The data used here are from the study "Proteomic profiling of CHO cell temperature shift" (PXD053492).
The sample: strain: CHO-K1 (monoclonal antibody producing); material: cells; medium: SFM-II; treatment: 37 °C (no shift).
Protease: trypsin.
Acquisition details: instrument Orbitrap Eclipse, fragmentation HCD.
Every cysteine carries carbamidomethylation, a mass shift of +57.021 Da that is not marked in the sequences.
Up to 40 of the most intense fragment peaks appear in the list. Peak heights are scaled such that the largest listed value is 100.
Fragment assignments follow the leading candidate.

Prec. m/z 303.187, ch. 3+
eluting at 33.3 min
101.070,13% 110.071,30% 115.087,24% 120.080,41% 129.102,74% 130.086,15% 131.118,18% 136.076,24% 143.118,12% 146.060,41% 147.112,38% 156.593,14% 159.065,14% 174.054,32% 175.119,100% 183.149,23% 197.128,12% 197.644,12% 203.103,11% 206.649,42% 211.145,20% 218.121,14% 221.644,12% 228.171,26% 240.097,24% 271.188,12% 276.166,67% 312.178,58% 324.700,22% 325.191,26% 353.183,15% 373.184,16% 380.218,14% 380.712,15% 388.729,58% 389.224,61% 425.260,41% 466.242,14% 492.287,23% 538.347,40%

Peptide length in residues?
Residue count: 7.

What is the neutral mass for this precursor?
906.539 Da. Working: subtract the proton mass 1.00728 from the m/z, then multiply by 3.

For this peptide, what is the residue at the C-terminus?
R, that is, arginine.

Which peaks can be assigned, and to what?
175.119 y1, 312.178 y2, 156.593 y2++, 425.260 y3, 538.347 y4, 325.191 y5-NH3++, 389.224 y6-NH3++, 353.183 b3-NH3, 101.070 Imm-Q, 110.071 Imm-H

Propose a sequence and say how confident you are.
#1 LQQLLHR 90%